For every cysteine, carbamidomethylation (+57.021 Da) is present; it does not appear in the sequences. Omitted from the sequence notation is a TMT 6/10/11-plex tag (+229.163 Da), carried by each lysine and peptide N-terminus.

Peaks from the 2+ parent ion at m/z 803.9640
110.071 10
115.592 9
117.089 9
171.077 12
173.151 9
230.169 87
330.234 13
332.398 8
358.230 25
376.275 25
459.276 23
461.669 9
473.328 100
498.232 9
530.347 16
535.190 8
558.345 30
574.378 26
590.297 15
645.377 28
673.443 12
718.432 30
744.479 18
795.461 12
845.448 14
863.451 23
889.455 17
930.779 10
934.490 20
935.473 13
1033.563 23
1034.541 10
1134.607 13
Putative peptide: QTVSW(diox)AVTPK
Certainty: fairly confident
Modified residues: dioxidation on W5
Formula: C67[13C]8H121N15[15N]2O21
Intensity explained: 74%
Bond coverage: 9 of 9
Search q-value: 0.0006
Stretches of unproven order: none
Fragment assignments:
230.169 intact tag
330.234 a1
358.230 b1
376.275 y1
459.276 b2
473.328 y2
530.347 a3
558.345 b3
574.378 y3
645.377 b4
673.443 y4
744.479 y5
795.461 precursor-NH3 2+
845.448 b5-H2O
863.451 b5
934.490 b6
1033.563 b7
1134.607 b8

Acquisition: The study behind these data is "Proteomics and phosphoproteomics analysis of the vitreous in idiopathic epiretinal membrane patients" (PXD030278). Organism(s): Homo sapiens. Conditions of this sample: material: vitreous humor. Protease: trypsin. Data were collected with HCD fragmentation on Orbitrap Exploris 480.